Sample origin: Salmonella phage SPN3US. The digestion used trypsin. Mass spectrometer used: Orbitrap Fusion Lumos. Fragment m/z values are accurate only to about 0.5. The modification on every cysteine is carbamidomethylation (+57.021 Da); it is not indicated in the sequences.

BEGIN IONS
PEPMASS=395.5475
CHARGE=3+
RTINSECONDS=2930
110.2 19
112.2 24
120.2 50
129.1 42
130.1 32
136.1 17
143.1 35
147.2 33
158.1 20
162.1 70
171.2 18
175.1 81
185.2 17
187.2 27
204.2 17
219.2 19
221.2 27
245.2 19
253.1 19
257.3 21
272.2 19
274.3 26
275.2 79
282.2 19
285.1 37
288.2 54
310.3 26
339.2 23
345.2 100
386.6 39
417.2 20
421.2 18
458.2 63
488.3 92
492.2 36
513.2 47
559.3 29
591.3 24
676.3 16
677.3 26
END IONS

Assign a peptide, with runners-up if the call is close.
M(+15.99)HPMLTIAVR (0.85); else MHPM(+15.99)LTIAVR (0.15)
The site of the modification is ambiguous.

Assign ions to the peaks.
110.2 is H immonium | 120.2 is a1 | 143.1 is b2²⁺ | 158.1 is y1-NH3 | 175.1 is y1 | 257.3 is b4²⁺ or y2-NH3 | 274.3 is y2 | 285.1 is b2 | 345.2 is y3 | 458.2 is y4 | 513.2 is b4 | 559.3 is y5

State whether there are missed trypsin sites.
No missed sites.

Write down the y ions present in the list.
y1, y2, y3, y4 and y5.